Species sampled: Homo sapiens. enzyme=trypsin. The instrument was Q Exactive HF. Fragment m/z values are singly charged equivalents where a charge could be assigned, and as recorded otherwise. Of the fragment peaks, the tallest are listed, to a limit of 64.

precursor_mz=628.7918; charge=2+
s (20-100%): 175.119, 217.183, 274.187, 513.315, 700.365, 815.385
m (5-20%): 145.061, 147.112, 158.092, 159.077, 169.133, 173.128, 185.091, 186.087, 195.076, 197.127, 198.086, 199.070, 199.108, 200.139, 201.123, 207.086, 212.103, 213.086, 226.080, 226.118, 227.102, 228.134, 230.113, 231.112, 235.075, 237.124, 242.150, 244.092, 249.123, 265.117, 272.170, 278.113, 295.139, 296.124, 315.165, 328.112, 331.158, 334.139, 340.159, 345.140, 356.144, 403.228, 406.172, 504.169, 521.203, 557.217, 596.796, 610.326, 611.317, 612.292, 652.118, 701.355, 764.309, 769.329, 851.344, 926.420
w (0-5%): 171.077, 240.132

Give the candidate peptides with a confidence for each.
{"(pyro)-QTTQDAPEEVR": 0.99}

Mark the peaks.
158.09 → y1-NH3
175.12 → y1
185.09 → a2
195.08 → b2-H2O
213.09 → b2
274.19 → y2
296.12 → b3-H2O
315.17 → y5²⁺
331.16 → TTQ internal
345.14 → TQD internal
356.14 → PEE internal
403.23 → y3
557.22 → b5
611.32 → y5-H2O
612.29 → y5-NH3
700.37 → y6
815.39 → y7
926.42 → y8-NH3

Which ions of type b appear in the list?
b2 and b5.

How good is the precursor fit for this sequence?
That is an error of +0.8 ppm, since the calculated m/z is 628.7913.